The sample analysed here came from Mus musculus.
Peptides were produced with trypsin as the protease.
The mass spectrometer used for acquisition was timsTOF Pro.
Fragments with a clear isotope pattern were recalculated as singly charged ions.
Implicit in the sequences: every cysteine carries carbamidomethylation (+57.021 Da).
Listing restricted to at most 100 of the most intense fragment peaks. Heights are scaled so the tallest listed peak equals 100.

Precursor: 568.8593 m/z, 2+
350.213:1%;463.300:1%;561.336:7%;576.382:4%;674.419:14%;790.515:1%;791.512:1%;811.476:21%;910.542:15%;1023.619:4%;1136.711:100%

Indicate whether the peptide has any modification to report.
Yes, it is modified: hydroxyisobutyrylation on K6.

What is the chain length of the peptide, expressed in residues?
Length: 9 residues.

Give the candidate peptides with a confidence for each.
{"LLVHLK[+86.0368]ATR": "90%"}

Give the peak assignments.
y4 561.336; y5 674.419; y6 811.476; y7 910.542; y8 1023.619; b4 463.300; b5 576.382; b6 790.515; precursor 1136.711

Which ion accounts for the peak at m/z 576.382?
What appears at m/z 576.382 is b5, namely the first 5 residues (LLVHL), charge 1+.

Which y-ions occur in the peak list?
y4, y5, y6, y7 and y8.

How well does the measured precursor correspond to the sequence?
m/z (calc) = 568.8611; error = -3.2 ppm.